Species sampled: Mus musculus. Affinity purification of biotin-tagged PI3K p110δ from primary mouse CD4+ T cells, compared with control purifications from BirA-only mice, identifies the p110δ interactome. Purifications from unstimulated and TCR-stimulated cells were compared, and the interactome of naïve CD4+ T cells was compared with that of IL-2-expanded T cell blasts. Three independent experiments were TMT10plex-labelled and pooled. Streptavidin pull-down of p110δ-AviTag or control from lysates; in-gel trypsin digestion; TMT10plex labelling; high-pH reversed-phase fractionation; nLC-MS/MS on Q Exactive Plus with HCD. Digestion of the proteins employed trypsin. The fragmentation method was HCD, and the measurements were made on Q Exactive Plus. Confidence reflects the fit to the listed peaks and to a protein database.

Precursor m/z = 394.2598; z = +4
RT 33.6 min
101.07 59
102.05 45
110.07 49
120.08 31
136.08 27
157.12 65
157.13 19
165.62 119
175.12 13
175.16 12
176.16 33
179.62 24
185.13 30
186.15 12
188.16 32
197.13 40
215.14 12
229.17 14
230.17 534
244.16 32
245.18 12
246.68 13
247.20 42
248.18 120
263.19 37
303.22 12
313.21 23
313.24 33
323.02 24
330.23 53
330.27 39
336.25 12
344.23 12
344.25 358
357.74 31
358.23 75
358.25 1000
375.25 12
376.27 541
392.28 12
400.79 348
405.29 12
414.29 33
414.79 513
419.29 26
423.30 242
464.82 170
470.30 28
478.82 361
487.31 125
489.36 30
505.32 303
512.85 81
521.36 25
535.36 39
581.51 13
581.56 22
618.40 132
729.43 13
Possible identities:
* [+229.1629]-QK[+229.1629]LQLEK[+229.1629] (secure, 99%)
Mods: a TMT 6/10/11-plex tag on the N-terminus, a TMT 6/10/11-plex tag on K2 and a TMT 6/10/11-plex tag on K7
Theoretical neutral mass: 1573.0172 Da
Intensity explained: 62%
Cleavages seen: 6 of 6
Measured neutral mass: 1573.010 Da
Order not shown by the fragments: none
Fragment assignments: 376.27 y1, 505.32 y2, 618.40 y3, 358.23 b1, 358.25 b2 2+, 414.79 b3 2+, 478.82 b4 2+, 535.36 b5 2+, 487.31 y2-H2O, 244.16 y2-H2O 2+, 729.43 y4-NH3, 470.30 b4-NH3 2+, 330.23 a1, 101.07 Imm-Q, 102.05 Imm-E, 230.17 tag ion